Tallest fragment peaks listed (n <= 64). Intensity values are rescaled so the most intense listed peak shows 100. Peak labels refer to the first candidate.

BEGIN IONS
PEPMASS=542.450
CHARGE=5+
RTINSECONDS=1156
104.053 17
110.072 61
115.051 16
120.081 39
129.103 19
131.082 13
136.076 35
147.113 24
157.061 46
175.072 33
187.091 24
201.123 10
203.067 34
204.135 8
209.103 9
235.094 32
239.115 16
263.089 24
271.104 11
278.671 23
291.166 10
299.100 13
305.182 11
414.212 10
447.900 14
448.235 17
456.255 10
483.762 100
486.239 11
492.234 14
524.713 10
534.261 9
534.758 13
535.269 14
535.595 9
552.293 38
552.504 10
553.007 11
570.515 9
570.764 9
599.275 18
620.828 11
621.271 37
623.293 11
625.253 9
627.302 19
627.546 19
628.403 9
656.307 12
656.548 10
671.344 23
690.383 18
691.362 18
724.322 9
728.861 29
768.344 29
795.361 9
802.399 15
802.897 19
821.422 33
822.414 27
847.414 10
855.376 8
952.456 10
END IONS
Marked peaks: y4^2 at 278.671 | y8^2 at 483.762 | y9^2 +H at 552.293 | y10^2 +H at 620.828 | y10^3 at 414.212 | y11^2 +T at 671.344 | y11^3 at 447.900 | y12^2 +N[Deamidated] at 728.861 | y12^3 at 486.239 | y13^2 +F at 802.399 | y13^3 at 535.269 | y15^3 +TY at 623.293 | b2 +SD at 203.067 | b6-H2O at 621.271 | a2 at 175.072 | int(AH) at 209.103 | int(TH) at 239.115 | imm. H at 110.072 | imm. F at 120.081 | imm. Y at 136.076 | y11^3 13C at 448.235 | y13^2 13C at 802.897
Interpretation: SDLDAHSDTYFN[Deamidated]THHPSPEQRPR
How sure: 90%
Modifications: deamidation on N12; Formula: C115H166N36O41; Calculated mass: 2707.2011 Da; Explained intensity: 48%; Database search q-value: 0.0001; From protein: D-lactate dehydrogenase [cytochrome] 1, mitochondrial (DLD1, P32891); Location: 130-152; Organism: Saccharomyces cerevisiae; Stretches of unproven order: S1-D2, L3-D8, T9-Y10, P16-E19, Q20-R23

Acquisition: Sample: Saccharomyces cerevisiae. Sample details: material: mitochondria; genotype: fmp40 deletion; method: Orbitrap Exploris 480, DDA positive mode. Peptides were generated by digestion with trypsin. Frag. method: HCD.